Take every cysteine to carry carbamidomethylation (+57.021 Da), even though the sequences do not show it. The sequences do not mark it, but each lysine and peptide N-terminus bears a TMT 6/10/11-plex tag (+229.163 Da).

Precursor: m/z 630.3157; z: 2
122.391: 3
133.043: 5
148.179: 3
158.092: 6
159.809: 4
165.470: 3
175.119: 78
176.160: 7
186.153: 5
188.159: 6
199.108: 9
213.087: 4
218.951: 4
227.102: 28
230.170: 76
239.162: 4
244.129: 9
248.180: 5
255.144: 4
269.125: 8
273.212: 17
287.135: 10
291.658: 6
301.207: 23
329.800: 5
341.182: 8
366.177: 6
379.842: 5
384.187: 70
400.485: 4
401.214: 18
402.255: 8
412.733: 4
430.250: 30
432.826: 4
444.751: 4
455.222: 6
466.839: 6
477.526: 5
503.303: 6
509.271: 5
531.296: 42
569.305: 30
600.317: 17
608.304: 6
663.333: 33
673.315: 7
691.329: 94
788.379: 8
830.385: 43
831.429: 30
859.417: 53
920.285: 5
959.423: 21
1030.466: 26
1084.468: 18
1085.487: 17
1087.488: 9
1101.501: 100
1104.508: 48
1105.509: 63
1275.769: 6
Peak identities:
175.119	y1 +R
401.214	y3 +PE
569.305	y5 +PA
830.385	y7 +TC
959.423	y8 +E
301.207	b1 +A
430.250	b2 +E
531.296	b3 +T
691.329	b4 +C
788.379	b5 +P
859.417	b6 +A
158.092	y1-NH3
287.135	y2-NH3
384.187	y3-NH3
455.222	y4-NH3
673.315	b4-H2O
273.212	a1
402.255	a2
503.303	a3
663.333	a4
199.108	int PE-CO
227.102	int PE
133.043	immonium C(cam)
230.170	intact tag
Top hit: AETCPAPER
ID confidence: near certain, 99%
PTMs: only the fixed ones
Monoisotopic mass: 1258.6179 Da
Intensity explained: 60%
From protein: Unconventional myosin-Ic (MYO1C, O00159)
Precursor neutral mass: 1258.617 Da
Cleavage: one end was not made by the enzyme
Order taken from the database: P7-E8

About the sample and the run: Sample from Homo sapiens. Sample conditions: material: lung tissue; clinical group: never-smoker lung adenocarcinoma without EGFR or ALK alteration; extract: tryptic peptides, high-pH reversed-phase fraction, global proteome; fraction: 4. The sample was digested using trypsin. Which instrument and fragmentation? Q Exactive and HCD.